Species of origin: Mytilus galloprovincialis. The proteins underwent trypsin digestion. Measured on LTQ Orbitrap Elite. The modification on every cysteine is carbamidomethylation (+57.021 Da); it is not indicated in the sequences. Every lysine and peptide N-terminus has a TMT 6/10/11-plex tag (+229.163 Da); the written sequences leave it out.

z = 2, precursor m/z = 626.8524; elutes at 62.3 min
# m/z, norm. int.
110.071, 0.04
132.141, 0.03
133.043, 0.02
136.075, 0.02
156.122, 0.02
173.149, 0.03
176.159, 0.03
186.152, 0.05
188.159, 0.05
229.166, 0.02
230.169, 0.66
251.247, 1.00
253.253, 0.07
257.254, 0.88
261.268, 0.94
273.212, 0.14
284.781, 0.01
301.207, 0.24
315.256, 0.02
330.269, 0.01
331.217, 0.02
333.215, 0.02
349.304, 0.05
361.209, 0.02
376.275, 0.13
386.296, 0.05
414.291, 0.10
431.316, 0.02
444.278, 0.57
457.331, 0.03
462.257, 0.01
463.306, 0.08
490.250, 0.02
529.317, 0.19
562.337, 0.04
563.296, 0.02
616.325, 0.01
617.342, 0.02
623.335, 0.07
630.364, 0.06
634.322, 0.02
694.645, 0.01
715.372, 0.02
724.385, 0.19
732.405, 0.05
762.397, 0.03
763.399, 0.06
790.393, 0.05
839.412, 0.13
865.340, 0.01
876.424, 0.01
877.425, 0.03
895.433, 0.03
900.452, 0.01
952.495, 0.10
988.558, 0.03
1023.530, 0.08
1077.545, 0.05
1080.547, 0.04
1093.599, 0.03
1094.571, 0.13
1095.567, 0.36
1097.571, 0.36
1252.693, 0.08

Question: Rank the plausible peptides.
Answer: AIDTCSK - firm, 99%

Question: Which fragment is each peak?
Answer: 133.043 immonium C(cam) | 230.169 cleaved tag | 273.212 a1 | 301.207 b1 | 376.275 y1 | 386.296 a2 | 414.291 b2 | 463.306 y2 | 529.317 b3 | 623.335 y3 | 630.364 b4 | 724.385 y4 | 762.397 a5 | 790.393 b5 | 839.412 y5 | 877.425 b6 | 952.495 y6 | 1252.693 precursor

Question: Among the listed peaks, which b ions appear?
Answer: b1, b2, b3, b4, b5 and b6.

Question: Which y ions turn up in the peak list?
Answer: y1, y2, y3, y4, y5 and y6.